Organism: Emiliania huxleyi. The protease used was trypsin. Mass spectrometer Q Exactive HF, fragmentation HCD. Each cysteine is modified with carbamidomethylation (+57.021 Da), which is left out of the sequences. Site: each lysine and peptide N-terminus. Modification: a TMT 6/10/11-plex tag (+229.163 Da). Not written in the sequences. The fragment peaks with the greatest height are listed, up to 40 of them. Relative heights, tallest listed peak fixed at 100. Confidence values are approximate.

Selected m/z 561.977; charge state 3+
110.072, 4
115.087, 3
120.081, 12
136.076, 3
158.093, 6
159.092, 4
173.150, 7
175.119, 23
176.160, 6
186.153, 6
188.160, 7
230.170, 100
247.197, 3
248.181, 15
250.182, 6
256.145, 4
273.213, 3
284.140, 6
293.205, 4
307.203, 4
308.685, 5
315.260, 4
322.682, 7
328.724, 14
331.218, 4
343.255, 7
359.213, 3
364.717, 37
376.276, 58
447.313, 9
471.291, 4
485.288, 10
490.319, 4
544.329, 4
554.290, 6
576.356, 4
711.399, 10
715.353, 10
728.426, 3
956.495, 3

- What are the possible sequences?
  IRNDIQPWQER
Estimated confidence: 99%
Close rivals: -

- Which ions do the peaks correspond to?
  intact tag = 230.170, b4++ = 364.717, y1 = 175.119, b6++ = 485.288, b4-NH3 = 711.399, y5 = 715.353, b1 = 343.255, y1-NH3 = 158.093, b2++ = 250.182, a1 = 315.260, b3++ = 307.203, imm W = 159.092, y7 = 956.495, b4 = 728.426

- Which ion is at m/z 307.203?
  Assignment for m/z 307.203: b3++, i.e. the first 3 residues (IRN), charge 2+.

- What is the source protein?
  Photosystem II CP43 reaction center protein (psbC, Q4G396), residues 378 to 388.